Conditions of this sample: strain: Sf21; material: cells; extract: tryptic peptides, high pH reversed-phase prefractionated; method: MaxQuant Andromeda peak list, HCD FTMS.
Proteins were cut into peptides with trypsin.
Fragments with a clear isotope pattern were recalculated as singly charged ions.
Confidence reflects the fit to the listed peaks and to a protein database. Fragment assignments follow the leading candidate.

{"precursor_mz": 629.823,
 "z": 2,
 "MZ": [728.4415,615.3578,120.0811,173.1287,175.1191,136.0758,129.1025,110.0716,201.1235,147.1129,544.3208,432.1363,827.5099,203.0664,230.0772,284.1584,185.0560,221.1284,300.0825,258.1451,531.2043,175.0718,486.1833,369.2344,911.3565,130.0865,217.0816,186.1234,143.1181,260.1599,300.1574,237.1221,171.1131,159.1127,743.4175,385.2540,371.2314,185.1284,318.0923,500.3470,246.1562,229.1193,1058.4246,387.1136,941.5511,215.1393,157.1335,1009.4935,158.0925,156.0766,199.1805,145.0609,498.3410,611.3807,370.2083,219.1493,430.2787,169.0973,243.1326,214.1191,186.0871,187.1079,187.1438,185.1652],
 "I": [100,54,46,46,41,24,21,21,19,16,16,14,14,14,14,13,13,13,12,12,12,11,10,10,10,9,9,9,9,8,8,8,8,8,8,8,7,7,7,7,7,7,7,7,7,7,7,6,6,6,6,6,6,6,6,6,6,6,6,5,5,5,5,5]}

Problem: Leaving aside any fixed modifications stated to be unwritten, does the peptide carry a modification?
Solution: No, none.

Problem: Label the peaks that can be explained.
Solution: {"175.1191": "y1 +R", "246.1562": "y2 +A", "430.2787": "y4 +AI", "544.3208": "y5 +N", "615.3578": "y6 +A", "728.4415": "y7 +L", "827.5099": "y8 +V", "941.5511": "y9 +N", "203.0664": "b2 +DS", "318.0923": "b3 +D", "432.1363": "b4 +N", "531.2043": "b5 +V", "158.0925": "y1-NH3", "185.0560": "b2-H2O", "300.0825": "b3-H2O", "175.0718": "a2", "370.2083": "int LANA"}

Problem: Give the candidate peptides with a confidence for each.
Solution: DSDNVLANAIAR 0.99

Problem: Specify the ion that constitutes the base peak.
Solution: Peak m/z 728.4415 -> y7: the last 7 residues (LANAIAR), charge 1+.

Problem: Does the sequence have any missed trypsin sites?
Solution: No.